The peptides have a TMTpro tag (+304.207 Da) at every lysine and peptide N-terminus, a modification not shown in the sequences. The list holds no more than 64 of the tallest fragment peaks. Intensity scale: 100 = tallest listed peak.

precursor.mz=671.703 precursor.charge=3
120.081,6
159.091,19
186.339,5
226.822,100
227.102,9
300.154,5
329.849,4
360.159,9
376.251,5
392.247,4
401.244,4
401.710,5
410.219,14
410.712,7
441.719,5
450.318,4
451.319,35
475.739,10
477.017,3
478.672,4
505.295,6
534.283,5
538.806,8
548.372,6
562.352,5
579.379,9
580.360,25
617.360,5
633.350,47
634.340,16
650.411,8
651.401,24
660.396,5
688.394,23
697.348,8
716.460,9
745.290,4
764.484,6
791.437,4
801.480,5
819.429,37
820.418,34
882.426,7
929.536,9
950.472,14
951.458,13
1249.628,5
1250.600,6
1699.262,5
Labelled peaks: 451.319: y1 +K, 580.360: y2 +Q(deam), 651.401: y3 +A, 764.484: y4 +L, 376.251: b1 +A, 505.295: b2 +E, 633.350: b3 +Q, 819.429: b4 +W, 950.472: b5 +M, 1249.628: b8 +LDA, 562.352: y2-H2O, 791.437: a4, 300.154: internal LDA, 360.159: internal MLD, 159.091: Imm-W
Candidate: AEQWMLDALAQ(deam)K
Chance of being right: 0.70
Not ruled out: AEQWMIDALAQ(deam)K 0.25
The I/L forms fit the peaks equally well.

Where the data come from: Protein digestion was performed with trypsin. Measured on Orbitrap Fusion Lumos.